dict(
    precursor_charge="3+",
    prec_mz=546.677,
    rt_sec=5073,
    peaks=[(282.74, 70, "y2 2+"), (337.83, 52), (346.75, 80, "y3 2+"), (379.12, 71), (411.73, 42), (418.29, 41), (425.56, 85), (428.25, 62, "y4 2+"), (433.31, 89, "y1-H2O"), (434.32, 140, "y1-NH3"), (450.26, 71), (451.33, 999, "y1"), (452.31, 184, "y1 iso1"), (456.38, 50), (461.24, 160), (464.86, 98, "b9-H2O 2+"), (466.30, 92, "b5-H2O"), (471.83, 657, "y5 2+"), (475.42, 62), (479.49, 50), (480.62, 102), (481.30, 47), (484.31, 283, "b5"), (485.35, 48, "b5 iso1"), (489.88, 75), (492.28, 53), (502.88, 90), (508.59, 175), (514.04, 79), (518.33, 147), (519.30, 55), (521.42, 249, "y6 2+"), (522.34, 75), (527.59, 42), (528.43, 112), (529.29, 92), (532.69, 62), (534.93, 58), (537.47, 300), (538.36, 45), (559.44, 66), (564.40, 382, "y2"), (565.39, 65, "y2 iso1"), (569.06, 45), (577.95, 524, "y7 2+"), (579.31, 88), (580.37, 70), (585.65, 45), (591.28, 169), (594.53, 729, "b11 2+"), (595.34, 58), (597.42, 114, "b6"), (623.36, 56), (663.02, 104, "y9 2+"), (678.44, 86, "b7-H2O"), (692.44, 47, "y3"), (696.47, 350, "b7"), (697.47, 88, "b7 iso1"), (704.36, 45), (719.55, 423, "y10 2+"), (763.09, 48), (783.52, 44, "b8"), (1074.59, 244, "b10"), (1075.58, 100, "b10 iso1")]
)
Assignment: TVLGILVSYQIK[TMTpro]
Probability correct: 99%
Modified residues: a TMTpro tag on K12 | Calculated mass: 1637.0088 Da | Matched intensity: 68% | Backbone bonds with an ion: 9 of 11 | Source protein: S-arrestin (SAG, P10523) | Residues: 323-334

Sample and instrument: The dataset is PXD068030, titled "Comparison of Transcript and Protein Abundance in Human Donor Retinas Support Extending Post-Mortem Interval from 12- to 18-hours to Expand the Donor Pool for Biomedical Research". Sample source (organism): Homo sapiens. Conditions of this sample: material: retina (macular punch inferior to fovea); mixed in multiplex: post-mortem interval 12 h and 18 h, 7 donors; fraction: high pH fraction 33% acetonitrile. Digestion was done with trypsin. How were the spectra acquired? On Orbitrap Eclipse, using CID. The fragment scans are low resolution (about ±0.5 m/z).